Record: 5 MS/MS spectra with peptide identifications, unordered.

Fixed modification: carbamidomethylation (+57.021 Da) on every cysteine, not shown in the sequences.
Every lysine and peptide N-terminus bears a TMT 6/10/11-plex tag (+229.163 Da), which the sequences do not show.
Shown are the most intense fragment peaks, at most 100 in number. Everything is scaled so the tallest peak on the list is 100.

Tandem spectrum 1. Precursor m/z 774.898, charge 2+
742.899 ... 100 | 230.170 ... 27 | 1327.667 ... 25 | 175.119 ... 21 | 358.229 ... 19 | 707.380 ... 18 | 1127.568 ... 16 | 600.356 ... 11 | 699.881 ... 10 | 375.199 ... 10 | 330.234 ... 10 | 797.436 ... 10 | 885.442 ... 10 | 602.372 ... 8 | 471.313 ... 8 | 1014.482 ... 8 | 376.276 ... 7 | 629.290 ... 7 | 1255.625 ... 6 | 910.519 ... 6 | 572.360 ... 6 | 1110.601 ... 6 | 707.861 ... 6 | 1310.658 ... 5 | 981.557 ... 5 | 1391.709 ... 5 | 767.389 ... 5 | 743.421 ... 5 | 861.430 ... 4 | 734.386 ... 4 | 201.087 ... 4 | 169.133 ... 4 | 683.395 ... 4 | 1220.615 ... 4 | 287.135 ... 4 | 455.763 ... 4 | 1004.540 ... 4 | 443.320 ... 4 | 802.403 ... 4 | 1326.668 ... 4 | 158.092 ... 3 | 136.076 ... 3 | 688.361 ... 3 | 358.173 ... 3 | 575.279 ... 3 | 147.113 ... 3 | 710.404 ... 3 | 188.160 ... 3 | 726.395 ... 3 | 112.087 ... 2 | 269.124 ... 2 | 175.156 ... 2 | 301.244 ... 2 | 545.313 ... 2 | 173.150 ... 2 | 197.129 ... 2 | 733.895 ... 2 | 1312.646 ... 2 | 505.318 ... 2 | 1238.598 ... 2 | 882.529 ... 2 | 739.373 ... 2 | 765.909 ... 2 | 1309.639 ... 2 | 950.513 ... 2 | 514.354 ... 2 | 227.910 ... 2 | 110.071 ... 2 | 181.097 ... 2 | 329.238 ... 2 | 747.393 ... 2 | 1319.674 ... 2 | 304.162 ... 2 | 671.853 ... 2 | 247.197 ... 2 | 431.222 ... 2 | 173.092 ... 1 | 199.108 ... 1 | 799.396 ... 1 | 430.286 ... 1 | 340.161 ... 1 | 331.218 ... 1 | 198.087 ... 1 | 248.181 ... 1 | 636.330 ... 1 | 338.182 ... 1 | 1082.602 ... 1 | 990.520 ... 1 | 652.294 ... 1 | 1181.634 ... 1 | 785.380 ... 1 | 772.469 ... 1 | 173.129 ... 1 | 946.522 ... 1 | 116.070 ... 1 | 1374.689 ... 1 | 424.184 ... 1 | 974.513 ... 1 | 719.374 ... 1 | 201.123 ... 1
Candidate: QLEM[Oxidation]NLAEAER [99%]
Modified residues: oxidation on M4
Explained intensity: 59%
Cleavages seen: 9 of 10
Peak labels: {"112.087": "imm. R-17", "158.092": "y1-17", "175.119": "y1", "230.170": "whole tag", "287.135": "y2-17", "304.162": "y2", "330.234": "a1", "358.173": "y3-17", "358.229": "b1", "375.199": "y3", "443.320": "a2", "471.313": "b2", "572.360": "a3", "575.279": "y5", "600.356": "b3", "683.395": "b4-64", "688.361": "y6", "742.899": "prec-64(2+)", "747.393": "b4", "785.380": "y7-17", "797.436": "b5-64", "802.403": "y7", "861.430": "b5", "885.442": "y8-64", "910.519": "b6-64", "946.522": "a6", "974.513": "b6", "981.557": "b7-64", "1014.482": "y9-64", "1110.601": "b8-64", "1127.568": "y10-64", "1181.634": "b9-64", "1374.689": "b10"}

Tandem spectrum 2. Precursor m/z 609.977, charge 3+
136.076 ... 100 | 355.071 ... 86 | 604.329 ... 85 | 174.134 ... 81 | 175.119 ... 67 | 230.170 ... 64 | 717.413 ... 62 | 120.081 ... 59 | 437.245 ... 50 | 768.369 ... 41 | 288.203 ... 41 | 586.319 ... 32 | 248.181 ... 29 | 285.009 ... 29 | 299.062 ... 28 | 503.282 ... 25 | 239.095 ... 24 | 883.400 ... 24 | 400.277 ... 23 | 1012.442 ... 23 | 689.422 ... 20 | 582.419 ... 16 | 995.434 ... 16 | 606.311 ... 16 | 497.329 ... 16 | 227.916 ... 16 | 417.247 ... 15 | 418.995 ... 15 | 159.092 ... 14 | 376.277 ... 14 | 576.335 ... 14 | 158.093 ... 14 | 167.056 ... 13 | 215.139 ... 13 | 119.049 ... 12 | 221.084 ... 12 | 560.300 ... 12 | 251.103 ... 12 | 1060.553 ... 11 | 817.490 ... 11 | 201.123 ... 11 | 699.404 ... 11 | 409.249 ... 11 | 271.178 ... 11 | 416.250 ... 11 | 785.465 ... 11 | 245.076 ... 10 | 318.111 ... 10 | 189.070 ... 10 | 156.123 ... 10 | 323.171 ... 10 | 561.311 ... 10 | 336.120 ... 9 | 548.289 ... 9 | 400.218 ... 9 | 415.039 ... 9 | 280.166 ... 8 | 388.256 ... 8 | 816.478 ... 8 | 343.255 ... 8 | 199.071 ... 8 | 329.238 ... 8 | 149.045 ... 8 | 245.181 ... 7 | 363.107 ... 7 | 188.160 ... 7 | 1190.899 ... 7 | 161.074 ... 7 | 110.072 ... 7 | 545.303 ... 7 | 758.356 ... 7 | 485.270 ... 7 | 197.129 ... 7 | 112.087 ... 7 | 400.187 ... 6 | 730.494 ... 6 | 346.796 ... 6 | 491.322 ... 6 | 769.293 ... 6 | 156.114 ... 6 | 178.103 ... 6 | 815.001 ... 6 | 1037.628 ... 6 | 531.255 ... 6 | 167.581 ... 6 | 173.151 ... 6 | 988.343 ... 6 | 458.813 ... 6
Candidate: WSTLVEDYGMELR [99%]
Modified residues: only the fixed ones
Explained intensity: 49%
Cleavages seen: 11 of 12
Peak labels: {"112.087": "imm. R-17", "136.076": "imm. Y", "158.093": "y1-17", "159.092": "imm. W", "161.074": "internal-GM-28", "175.119": "y1", "189.070": "internal-GM", "197.129": "internal-TL-18", "215.139": "internal-TL", "230.170": "whole tag", "245.076": "internal-ED", "271.178": "y2-17", "288.203": "y2", "318.111": "internal-GME", "336.120": "internal-DYG", "388.256": "a1", "400.218": "y3-17", "416.250": "b1", "417.247": "y3", "485.270": "b2-18", "503.282": "b2", "531.255": "y4-17", "548.289": "y4", "576.335": "a3", "586.319": "b3-18", "604.329": "b3", "689.422": "a4", "699.404": "b4-18", "717.413": "b4", "768.369": "y6", "816.478": "b5", "883.400": "y7", "1012.442": "y8", "1060.553": "b7"}

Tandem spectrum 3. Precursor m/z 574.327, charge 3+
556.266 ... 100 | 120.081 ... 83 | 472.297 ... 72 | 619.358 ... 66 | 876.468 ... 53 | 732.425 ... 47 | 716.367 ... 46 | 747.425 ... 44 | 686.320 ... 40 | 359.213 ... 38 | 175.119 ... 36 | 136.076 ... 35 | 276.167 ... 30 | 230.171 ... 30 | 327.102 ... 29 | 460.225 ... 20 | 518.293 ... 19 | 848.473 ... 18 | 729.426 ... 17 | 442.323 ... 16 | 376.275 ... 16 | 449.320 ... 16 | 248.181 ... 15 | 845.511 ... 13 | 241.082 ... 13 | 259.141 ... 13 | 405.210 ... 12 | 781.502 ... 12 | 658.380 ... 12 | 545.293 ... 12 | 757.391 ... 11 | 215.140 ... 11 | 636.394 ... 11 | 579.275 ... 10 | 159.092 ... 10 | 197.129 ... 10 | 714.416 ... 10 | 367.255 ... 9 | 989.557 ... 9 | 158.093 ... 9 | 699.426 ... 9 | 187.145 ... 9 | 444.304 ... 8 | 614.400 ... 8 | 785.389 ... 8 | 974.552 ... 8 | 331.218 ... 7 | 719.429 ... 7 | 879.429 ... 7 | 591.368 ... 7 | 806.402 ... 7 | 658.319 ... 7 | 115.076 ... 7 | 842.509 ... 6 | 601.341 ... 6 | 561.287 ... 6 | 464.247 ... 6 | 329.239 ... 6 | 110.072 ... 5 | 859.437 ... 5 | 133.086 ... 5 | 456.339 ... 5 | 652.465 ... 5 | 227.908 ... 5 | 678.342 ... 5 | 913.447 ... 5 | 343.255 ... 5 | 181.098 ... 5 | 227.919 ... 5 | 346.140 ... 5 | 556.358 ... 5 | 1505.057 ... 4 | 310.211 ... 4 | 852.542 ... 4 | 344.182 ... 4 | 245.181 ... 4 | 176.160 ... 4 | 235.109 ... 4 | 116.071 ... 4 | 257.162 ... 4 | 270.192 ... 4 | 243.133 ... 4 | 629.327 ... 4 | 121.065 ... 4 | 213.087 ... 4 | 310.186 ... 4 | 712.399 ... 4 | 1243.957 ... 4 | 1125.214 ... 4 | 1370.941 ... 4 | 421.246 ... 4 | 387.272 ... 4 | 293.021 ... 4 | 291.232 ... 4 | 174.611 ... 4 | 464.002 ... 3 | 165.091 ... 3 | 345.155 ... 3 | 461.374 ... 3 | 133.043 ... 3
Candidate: ELFQELLTLETR [99%]
Modified residues: only the fixed ones
Explained intensity: 45%
Cleavages seen: 9 of 11
Peak labels: {"120.081": "imm. F", "158.093": "y1-17", "175.119": "y1", "187.145": "internal-LT-28", "197.129": "internal-LT-18", "215.140": "internal-LT", "230.171": "whole tag", "243.133": "internal-EL", "259.141": "y2-17", "276.167": "y2", "331.218": "a1", "344.182": "internal-TLE", "359.213": "b1", "405.210": "y3", "444.304": "a2", "472.297": "b2", "518.293": "y4", "591.368": "a3", "714.416": "y6-18", "719.429": "a4", "732.425": "y6", "747.425": "b4", "845.511": "y7", "848.473": "a5", "859.437": "b5-17", "876.468": "b5", "974.552": "y8", "989.557": "b6"}

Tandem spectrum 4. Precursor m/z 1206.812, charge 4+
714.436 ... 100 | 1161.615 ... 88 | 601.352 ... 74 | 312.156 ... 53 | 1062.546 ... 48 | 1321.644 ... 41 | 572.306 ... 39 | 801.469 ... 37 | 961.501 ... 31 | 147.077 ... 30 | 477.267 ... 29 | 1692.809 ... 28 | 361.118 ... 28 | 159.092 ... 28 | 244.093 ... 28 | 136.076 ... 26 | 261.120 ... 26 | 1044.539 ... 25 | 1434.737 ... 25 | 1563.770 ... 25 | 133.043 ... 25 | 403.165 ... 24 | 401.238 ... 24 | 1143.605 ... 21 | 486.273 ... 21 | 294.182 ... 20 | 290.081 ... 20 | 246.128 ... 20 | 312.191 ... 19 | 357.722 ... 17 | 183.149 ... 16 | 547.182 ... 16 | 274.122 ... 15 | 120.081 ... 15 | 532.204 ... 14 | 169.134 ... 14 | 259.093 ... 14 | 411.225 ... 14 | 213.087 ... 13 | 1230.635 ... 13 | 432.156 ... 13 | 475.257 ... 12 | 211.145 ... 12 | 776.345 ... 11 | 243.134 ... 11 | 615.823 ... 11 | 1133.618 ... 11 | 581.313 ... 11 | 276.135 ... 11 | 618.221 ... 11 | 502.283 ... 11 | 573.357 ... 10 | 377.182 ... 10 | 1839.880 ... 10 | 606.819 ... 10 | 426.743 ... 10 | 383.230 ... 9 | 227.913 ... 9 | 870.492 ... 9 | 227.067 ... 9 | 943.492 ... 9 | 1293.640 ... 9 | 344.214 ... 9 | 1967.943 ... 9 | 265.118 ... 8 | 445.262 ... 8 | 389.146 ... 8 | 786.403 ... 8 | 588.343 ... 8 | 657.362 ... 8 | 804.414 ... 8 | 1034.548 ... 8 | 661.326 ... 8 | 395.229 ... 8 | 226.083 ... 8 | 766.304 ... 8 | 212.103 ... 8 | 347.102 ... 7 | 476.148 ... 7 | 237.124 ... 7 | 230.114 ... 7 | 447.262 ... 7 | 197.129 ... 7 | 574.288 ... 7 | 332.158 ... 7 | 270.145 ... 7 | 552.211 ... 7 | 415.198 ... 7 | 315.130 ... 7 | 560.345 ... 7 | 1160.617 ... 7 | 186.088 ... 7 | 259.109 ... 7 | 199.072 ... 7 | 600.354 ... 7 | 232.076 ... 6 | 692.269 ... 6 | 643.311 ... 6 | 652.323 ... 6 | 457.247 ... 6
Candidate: NTGVISCTVCLEEFQTPITYLSEPVDVYSDWIDACEAANQ [90%]
Modified residues: only the fixed ones
Explained intensity: 76%
Cleavages seen: 19 of 39
Peak labels: {"120.081": "imm. F", "133.043": "imm. C(cam)", "136.076": "imm. Y", "147.077": "y1", "159.092": "imm. W", "169.134": "internal-PV-28", "183.149": "internal-PI-28", "186.088": "internal-AN", "197.129": "internal-PV", "211.145": "internal-PI", "212.103": "internal-QT-18", "230.114": "internal-QT", "232.076": "internal-AC", "237.124": "internal-TY-28", "243.134": "internal-LE", "244.093": "y2-17", "246.128": "internal-CL-28", "259.093": "internal-EE", "261.120": "y2", "265.118": "internal-TY", "274.122": "internal-CL", "276.135": "internal-FQ", "290.081": "internal-CE", "294.182": "internal-TPI-18", "312.156": "internal-PVD", "312.191": "internal-TPI", "315.130": "y3-17", "332.158": "y3", "344.214": "b1", "347.102": "internal-DAC", "361.118": "internal-ACE", "377.182": "internal-FQT", "389.146": "internal-SDW", "403.165": "internal-CLE", "411.225": "internal-PVDV", "415.198": "internal-DWI", "432.156": "internal-ACEA", "445.262": "b2", "475.257": "internal-PITY", "476.148": "internal-DACE", "502.283": "b3", "532.204": "internal-CLEE", "552.211": "internal-YSDW", "573.357": "a4", "574.288": "internal-PVDVY", "588.343": "internal-PITYL", "601.352": "b4", "692.269": "y6", "714.436": "b5", "801.469": "b6", "943.492": "b7-18", "961.501": "b7", "1034.548": "a8", "1044.539": "b8-18", "1062.546": "b8", "1133.618": "a9", "1143.605": "b9-18", "1161.615": "b9", "1321.644": "b10", "1434.737": "b11", "1563.770": "b12", "1692.809": "b13", "1839.880": "b14", "1967.943": "b15"}

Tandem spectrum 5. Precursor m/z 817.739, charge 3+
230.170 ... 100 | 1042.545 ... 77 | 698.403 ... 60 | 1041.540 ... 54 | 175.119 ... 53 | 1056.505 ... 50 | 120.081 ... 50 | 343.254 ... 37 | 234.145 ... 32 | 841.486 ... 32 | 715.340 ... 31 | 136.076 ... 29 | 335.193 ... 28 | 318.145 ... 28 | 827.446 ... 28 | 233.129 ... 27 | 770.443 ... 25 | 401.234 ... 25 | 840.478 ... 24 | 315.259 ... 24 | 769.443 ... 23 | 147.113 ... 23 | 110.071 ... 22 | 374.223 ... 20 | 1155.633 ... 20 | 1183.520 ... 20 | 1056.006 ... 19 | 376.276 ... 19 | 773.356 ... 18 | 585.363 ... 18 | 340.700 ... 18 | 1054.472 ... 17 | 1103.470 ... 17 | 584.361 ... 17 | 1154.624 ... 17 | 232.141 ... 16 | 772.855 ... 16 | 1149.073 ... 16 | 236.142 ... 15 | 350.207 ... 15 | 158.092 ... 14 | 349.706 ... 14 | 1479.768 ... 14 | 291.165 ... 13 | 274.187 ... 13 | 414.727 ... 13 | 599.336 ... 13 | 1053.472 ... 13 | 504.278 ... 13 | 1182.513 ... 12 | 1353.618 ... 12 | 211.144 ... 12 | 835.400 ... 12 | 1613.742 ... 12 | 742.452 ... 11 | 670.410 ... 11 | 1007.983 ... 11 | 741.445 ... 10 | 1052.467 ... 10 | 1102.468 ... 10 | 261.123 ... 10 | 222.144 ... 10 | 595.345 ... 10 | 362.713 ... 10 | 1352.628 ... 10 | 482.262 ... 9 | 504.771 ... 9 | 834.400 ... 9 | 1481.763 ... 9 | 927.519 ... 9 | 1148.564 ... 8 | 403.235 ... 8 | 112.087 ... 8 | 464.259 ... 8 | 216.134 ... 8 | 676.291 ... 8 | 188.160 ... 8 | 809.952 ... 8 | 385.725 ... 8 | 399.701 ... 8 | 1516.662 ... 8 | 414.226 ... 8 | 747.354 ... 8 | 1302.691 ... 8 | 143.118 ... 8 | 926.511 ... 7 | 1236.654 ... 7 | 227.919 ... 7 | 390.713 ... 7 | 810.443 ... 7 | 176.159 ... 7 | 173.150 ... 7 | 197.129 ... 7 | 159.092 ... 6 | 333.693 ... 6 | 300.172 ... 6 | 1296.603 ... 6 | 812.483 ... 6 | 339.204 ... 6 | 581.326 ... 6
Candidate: GSPLNAAPYGIESMSQDTEVR [99%]
Modified residues: only the fixed ones
Explained intensity: 26%
Cleavages seen: 10 of 20
Peak labels: {"112.087": "imm. R-17", "136.076": "imm. Y", "158.092": "y1-17", "175.119": "y1", "230.170": "whole tag", "274.187": "y2", "374.223": "b2", "504.278": "y4", "584.361": "b4", "670.410": "a5", "698.403": "b5", "741.445": "a6", "769.443": "b6", "812.483": "a7", "834.400": "y7", "840.478": "b7", "1052.467": "y9", "1053.472": "y9+i", "1054.472": "y9+2i"}

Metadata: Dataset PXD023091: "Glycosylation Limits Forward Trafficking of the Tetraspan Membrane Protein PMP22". Sample: Homo sapiens. Conditions of this sample: strain: HEK293; material: cell lysate; treatment: anti-myc co-immunoprecipitation (PMP22 bait); extract: anti-myc immunoprecipitate; method: TMT 6-plex, MudPIT LC-MS/MS. The protease here was trypsin. Fragmented using HCD.